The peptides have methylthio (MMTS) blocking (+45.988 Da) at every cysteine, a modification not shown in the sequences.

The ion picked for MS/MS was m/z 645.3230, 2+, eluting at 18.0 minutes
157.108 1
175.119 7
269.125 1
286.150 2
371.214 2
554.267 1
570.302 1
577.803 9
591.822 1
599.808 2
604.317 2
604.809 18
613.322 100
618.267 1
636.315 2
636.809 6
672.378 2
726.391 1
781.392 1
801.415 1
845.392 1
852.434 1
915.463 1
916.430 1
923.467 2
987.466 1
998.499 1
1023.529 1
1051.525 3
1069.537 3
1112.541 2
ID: RAM(ox)NEINAAQR, 90%
PTMs: oxidation on M3; Formula: C50H88N20O18S; Monoisotopic mass: 1288.6306 Da; Precursor error: +0.6 ppm; Share of listed intensity explained: 78%; Bond coverage: 7 of 10; Measured neutral mass: 1288.631 Da; Stretches of unproven order: R1-M3, I6-N7
Fragment annotation:
157.108 1 y1-H2O
175.119 7 y1
269.125 1 ?
286.150 2 y2-NH3
371.214 2 ?
554.267 1 b5-CH4SO
570.302 1 ?
577.803 9 ?
591.822 1 ?
599.808 2 ?
604.317 2 ?
604.809 18 ?
613.322 100 prec-CH4SO^2
618.267 1 b5
636.315 2 prec-H2O^2
636.809 6 prec-NH3^2
672.378 2 y6
726.391 1 ?
781.392 1 b7-CH4SO
801.415 1 y7
845.392 1 b7
852.434 1 b8-CH4SO
915.463 1 y8
916.430 1 b8
923.467 2 b9-CH4SO
987.466 1 b9
998.499 1 y9-CH4SO
1023.529 1 ?
1051.525 3 b10-CH4SO
1069.537 3 y10-CH4SO
1112.541 2 ?

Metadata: Sample source (organism): Marchantia polymorpha. Cleavage enzyme: trypsin. Spectra were recorded on Orbitrap Exploris 480 using HCD fragmentation.